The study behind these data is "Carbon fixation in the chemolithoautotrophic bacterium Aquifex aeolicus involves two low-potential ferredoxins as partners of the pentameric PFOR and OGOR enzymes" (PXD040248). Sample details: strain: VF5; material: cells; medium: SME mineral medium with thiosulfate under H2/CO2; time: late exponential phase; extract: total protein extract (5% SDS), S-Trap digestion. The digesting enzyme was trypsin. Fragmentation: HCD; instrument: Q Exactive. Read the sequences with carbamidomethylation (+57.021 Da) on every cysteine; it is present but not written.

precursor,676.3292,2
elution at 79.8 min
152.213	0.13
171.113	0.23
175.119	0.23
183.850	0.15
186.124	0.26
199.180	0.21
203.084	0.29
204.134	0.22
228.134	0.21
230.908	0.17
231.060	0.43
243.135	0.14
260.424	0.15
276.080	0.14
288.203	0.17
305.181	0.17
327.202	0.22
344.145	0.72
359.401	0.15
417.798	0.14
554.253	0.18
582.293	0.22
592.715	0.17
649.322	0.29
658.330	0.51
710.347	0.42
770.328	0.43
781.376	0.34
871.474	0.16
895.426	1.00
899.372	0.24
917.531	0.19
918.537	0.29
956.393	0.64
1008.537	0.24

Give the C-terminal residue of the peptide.
K (lysine).

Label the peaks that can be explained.
204.134 -> y2, 305.181 -> y3, 582.293 -> y5, 710.347 -> y7, 781.376 -> y8, 895.426 -> y9, 231.060 -> b2, 344.145 -> b3, 186.124 -> y2-H2O

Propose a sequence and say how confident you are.
DDLINAGANYTGK (0.99)

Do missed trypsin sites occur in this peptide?
It has none.